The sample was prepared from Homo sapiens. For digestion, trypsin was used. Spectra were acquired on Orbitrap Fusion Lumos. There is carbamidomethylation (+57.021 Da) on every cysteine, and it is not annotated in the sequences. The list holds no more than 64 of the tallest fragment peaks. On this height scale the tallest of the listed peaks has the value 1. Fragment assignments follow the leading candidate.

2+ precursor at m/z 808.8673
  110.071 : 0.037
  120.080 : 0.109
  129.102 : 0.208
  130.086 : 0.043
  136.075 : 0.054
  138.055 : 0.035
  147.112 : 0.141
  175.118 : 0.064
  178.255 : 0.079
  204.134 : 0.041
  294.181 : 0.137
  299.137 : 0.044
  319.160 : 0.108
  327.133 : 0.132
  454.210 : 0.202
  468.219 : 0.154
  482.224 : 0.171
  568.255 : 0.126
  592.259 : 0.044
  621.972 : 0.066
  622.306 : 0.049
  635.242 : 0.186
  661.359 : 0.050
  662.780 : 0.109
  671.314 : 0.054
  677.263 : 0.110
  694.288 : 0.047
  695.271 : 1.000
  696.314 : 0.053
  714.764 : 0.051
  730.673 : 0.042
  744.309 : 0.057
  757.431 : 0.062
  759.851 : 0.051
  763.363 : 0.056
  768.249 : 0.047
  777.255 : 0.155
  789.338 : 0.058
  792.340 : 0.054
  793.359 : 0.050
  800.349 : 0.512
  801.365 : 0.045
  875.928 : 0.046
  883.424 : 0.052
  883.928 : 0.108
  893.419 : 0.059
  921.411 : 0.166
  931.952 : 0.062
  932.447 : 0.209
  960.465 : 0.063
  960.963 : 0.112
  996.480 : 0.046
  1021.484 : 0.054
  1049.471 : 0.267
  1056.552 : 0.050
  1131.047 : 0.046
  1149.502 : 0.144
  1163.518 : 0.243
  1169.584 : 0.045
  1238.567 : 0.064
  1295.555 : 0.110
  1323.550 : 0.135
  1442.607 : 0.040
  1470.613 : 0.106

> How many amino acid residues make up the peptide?
13 amino acid residues.

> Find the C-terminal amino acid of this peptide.
Lysine, symbol K.

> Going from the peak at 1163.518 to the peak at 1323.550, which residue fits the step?
The separation is 160.032, consistent with cysteine (C) with carbamidomethylation at residue mass 160.031.

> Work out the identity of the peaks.
800.349 = p-NH3(2+), 1049.471 = b9, 1163.518 = b10, 129.102 = y1-H2O, 454.210 = y3, 921.411 = b8, 468.219 = b4, 1149.502 = y9, 147.112 = y1, 294.181 = y2, 1323.550 = b11, 568.255 = y4, 1295.555 = a11, 120.080 = imm F, 1470.613 = b12, 893.419 = a8, 1021.484 = a9, 696.314 = y5, 793.359 = b7, 130.086 = y1-NH3

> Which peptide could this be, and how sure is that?
[Gln->pyro-Glu]-QAERPNNQQNCFK
Estimated probability: 99%